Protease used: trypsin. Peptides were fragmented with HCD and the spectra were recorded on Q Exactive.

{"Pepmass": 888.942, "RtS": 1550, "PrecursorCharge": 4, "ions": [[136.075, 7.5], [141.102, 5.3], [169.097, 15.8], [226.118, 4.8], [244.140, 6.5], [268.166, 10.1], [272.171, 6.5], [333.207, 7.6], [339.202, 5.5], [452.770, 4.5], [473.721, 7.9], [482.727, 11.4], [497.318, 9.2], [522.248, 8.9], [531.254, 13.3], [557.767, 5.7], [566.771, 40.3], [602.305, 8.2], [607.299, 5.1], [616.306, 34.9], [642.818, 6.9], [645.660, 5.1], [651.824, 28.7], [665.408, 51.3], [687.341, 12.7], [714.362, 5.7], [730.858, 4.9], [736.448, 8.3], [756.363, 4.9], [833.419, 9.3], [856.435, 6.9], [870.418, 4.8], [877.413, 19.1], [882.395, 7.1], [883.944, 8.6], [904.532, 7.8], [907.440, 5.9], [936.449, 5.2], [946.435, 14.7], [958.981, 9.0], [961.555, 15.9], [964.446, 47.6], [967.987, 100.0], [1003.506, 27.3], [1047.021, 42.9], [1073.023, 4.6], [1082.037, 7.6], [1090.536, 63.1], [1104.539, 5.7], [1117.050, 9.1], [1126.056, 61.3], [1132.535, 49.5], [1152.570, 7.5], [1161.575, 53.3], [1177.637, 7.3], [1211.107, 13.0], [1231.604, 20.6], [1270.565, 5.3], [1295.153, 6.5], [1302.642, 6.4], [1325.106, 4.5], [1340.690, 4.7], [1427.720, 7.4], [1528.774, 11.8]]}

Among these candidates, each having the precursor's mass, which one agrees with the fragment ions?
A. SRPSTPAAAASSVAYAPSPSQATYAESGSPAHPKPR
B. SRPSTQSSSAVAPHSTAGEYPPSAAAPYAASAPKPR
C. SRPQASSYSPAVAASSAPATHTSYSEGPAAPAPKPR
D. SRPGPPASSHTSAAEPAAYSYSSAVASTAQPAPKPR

Which one? C, SRPQASSYSPAVAASSAPATHTSYSEGPAAPAPKPR.

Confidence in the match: 99%
Annotated peaks: 136.08 [Imm-Y]; 141.10 [int PA-28]; 169.10 [int PA]; 226.12 [int PQ]; 244.14 [b2]; 268.17 [int PAV]; 272.17 [y2]; 333.21 [y6(2+)]; 339.20 [int PAVA]; 452.77 [y9(2+)]; 473.72 [b9-18(2+)]; 482.73 [b9(2+)]; 497.32 [y4]; 522.25 [b10-18(2+)]; 531.25 [b10(2+)]; 557.77 [b11-18(2+)]; 566.77 [b11(2+)]; 607.30 [b12-18(2+)]; 616.31 [b12(2+)]; 642.82 [b13-18(2+)]; 645.66 [y19(3+)]; 651.82 [b13(2+)]; 665.41 [y6]; 687.34 [b14(2+)]; 730.86 [b15(2+)]; 736.45 [y7]; 833.42 [y16(2+)]; 877.41 [b8]; 883.94 [y17(2+)]; 904.53 [y9]; 936.45 [a9]; 946.44 [b9-18]; 958.98 [y19-18(2+)]; 961.56 [y10]; 964.45 [b9]; 967.99 [y19(2+)]; 1003.51 [y20(2+)]; 1047.02 [y21(2+)]; 1090.54 [y22(2+)]; 1104.54 [a11]; 1117.05 [y23-18(2+)]; 1126.06 [y23(2+)]; 1132.54 [b11]; 1152.57 [y24-18(2+)]; 1161.58 [y24(2+)]; 1177.64 [y12]; 1211.11 [y25(2+)]; 1231.60 [b12]; 1295.15 [y27(2+)]; 1302.64 [b13]; 1325.11 [b27(2+)]; 1340.69 [y13]; 1427.72 [y14]; 1528.77 [y15]